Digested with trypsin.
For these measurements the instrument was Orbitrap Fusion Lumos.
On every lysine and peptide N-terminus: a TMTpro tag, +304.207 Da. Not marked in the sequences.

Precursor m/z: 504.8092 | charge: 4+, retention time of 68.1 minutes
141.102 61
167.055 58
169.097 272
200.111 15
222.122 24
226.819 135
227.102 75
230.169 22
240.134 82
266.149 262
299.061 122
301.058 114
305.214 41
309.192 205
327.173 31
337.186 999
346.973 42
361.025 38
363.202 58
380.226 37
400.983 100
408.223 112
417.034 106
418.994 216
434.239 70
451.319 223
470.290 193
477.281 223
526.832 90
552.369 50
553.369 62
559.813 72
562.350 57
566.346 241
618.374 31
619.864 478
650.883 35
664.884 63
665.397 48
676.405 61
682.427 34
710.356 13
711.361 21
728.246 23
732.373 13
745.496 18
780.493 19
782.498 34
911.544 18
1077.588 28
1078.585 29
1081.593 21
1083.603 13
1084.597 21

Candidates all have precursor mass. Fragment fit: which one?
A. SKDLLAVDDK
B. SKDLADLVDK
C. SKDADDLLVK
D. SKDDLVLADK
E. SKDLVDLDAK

Option B.

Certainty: secure, 99%
Interpreted peaks:
619.864 → b6++
566.346 → y2+
451.319 → y1+
470.290 → b3++
526.832 → b4++
676.405 → b7++
562.350 → b5++
305.214 → tag ion